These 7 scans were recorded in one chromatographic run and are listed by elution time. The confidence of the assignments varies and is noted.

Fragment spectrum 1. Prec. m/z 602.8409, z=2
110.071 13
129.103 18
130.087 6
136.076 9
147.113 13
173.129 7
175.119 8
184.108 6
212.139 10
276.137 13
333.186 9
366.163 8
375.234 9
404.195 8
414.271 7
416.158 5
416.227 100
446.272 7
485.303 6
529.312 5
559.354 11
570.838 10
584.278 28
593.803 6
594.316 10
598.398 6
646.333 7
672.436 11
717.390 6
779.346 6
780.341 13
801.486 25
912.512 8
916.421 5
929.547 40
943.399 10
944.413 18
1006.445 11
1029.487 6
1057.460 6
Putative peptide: M(ox)KQEIIIGTR (confident, 99%)
Formula: C51H93N15O16S
Stretches of unproven order: G8-T9
Annotation:
y1: 175.119
b2-CH4SO: 212.139
b2: 276.137
y3: 333.186
b3: 404.195
y4: 446.272
y9++: 529.312
y5: 559.354
precursor-CH4SO++: 570.838
precursor-NH3++: 594.316
b5: 646.333
y6: 672.436
y7: 801.486
y8-NH3: 912.512
y8: 929.547

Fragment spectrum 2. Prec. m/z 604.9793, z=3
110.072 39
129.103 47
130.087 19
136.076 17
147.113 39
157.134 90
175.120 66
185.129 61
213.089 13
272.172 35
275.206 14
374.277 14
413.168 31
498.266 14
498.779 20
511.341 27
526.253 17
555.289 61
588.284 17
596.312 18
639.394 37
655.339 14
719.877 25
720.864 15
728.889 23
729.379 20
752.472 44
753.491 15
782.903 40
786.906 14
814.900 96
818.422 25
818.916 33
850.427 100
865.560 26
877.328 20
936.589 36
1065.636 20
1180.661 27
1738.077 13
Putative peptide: IAGDEM(ox)DEAIIQHVKK (confident, 99%)
Formula: C77H129N21O27S
Stretches of unproven order: G3-D4, E5-M6
Annotation:
immonium H: 110.072
y1-H2O: 129.103
y1-NH3: 130.087
y1: 147.113
a2: 157.134
b2: 185.129
y2: 275.206
y3: 374.277
y4: 511.341
y5: 639.394
y11-H2O++: 655.339
y12-H2O++: 719.877
y12++: 728.889
y6: 752.472
y14-CH4SO++: 782.903
y14++: 814.900
y15-CH4SO++: 818.422
y15++: 850.427
y7: 865.560
b8: 877.328
y8: 936.589
y9: 1065.636
y10: 1180.661

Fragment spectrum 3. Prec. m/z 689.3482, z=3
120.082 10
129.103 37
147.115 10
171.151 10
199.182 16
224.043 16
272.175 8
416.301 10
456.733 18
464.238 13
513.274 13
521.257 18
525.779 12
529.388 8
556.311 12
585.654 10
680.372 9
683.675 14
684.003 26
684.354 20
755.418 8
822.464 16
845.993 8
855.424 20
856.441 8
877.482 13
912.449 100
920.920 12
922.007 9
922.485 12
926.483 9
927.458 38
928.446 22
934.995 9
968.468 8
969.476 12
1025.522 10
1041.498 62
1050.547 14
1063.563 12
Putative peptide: no confident match

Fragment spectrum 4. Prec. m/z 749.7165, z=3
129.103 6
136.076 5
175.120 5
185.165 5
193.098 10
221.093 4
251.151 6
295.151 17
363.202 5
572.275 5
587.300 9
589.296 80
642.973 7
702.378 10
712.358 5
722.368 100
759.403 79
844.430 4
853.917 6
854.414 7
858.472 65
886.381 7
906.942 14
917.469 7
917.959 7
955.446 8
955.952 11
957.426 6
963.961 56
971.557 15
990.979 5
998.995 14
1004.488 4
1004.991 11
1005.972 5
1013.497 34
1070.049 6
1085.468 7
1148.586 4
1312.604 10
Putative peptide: unknown

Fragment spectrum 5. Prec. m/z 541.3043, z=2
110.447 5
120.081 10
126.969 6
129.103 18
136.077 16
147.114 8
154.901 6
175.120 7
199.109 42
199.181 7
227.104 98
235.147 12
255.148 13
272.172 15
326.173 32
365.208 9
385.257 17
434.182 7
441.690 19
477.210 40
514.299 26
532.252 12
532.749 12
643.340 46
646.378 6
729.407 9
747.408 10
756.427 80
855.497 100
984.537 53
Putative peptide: unassigned

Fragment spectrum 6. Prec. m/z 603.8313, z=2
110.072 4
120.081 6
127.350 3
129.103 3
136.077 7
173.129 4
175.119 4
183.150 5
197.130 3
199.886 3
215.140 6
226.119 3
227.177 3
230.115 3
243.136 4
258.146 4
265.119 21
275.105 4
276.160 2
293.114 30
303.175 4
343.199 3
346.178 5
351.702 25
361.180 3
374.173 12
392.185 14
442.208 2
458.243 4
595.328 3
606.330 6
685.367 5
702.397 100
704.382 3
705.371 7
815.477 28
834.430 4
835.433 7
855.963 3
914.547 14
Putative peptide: EYVLPPVFSR (fairly confident, 90%)
Formula: C58H87N13O15
Stretches of unproven order: E1-Y2, P6-S9
Annotation:
immonium F: 120.081
immonium Y: 136.077
y1: 175.119
internal PV: 197.130
a2: 265.119
b2-H2O: 275.105
b2: 293.114
y5++: 303.175
y6++: 351.702
b3-H2O: 374.173
b3: 392.185
precursor-NH3++: 595.328
y6-NH3: 685.367
y6: 702.397
y7: 815.477
y8: 914.547

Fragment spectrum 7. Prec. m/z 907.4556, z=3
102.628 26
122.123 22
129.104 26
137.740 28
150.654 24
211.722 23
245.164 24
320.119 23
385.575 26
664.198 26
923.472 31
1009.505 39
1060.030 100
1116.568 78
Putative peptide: HVHDITEVKRTASDIENMVQNNK(ac) (doubtful, 30%); alternatively HVHDITEVK(ac)RTASDIENMVQNNK (doubtful, 25%)
The site of the modification is ambiguous.
Annotation, taking the likeliest candidate:
y17++: 1009.505
y18++: 1060.030
y19++: 1116.568

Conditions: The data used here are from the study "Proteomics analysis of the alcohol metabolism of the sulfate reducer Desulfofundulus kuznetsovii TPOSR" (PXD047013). Sample species: Desulfofundulus sp. TPOSR. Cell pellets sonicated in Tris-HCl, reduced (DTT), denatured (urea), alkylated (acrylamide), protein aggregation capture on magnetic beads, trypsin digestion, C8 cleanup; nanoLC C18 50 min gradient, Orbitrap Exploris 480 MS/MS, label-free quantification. The sample: strain: TPOSR (DSM 110707); genome: GCF_011393055.1; material: cells; treatment: lactate (20 mM) as electron donor; time: mid-exponential phase. Digested with trypsin. Instrument: Orbitrap Exploris 480 (fragmentation by HCD).